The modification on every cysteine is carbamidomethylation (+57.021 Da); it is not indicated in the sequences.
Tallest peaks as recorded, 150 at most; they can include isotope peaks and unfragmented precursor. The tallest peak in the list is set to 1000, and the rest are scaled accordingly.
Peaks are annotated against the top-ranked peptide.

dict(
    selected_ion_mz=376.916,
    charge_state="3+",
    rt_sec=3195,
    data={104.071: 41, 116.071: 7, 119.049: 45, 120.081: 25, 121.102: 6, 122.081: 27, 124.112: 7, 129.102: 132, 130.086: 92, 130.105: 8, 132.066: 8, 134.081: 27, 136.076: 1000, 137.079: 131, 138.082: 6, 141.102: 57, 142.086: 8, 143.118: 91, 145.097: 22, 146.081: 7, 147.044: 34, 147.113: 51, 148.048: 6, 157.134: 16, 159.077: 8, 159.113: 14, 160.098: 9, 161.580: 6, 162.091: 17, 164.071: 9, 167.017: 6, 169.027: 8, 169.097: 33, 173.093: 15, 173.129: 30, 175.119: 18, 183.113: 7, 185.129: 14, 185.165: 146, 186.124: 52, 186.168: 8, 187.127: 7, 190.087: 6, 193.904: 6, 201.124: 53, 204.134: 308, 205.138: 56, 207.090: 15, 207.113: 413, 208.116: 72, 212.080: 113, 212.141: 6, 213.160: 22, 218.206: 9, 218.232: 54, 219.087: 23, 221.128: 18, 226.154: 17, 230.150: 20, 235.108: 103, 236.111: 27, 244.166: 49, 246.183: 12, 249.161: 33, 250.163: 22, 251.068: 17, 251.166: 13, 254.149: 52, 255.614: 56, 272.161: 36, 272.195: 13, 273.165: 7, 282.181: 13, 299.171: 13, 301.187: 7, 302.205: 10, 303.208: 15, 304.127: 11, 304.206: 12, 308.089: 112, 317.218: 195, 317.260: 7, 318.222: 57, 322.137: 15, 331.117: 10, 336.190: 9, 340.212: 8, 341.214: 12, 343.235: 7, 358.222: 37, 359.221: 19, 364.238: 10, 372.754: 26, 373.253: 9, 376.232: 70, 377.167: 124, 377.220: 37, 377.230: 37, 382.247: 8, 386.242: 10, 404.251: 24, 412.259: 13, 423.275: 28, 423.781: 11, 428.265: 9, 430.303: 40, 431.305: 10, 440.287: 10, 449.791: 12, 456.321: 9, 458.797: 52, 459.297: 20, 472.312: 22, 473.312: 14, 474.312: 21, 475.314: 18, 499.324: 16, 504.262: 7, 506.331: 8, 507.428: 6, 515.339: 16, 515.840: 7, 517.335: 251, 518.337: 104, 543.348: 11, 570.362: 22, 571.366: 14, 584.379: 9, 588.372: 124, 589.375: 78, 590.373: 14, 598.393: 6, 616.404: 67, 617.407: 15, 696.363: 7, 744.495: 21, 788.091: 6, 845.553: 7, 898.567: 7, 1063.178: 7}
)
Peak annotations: 129.10 = y1-H2O, 130.09 = y1-NH3, 130.11 = y1-H2O iso1, 147.11 = y1, 185.17 = a2, 186.17 = a2 iso1, 213.16 = b2, 246.18 = y2, 364.24 = y7-NH3++, 372.75 = y7++, 373.25 = y7++ iso1, 386.24 = y4-H2O, 404.25 = y4, 423.28 = y8++, 423.78 = y8++ iso1, 449.79 = y9-H2O++, 458.80 = y9++, 459.30 = y9++ iso1, 499.32 = y5-H2O, 506.33 = y10-H2O++, 515.34 = y10++, 515.84 = y10++ iso1, 517.34 = y5, 518.34 = y5 iso1, 598.39 = y6-H2O, 616.40 = y6, 617.41 = y6 iso1, 744.50 = y7, 845.55 = y8, 898.57 = y9-H2O
Ranked matches:
#1 VIATKVLGTVK, 50%
#2 VLATKVLGTVK, 50%
Observed mass: 1127.726 Da

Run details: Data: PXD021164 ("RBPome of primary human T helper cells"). Derived from Homo sapiens. Sample details: material: CD4+ T helper cells (TH0 culture); treatment: UV crosslinking; extract: oligo-dT RNA interactome capture eluate, RNase treated. Proteins were proteolysed with trypsin. Spectra from Q Exactive HF, fragmentation method HCD.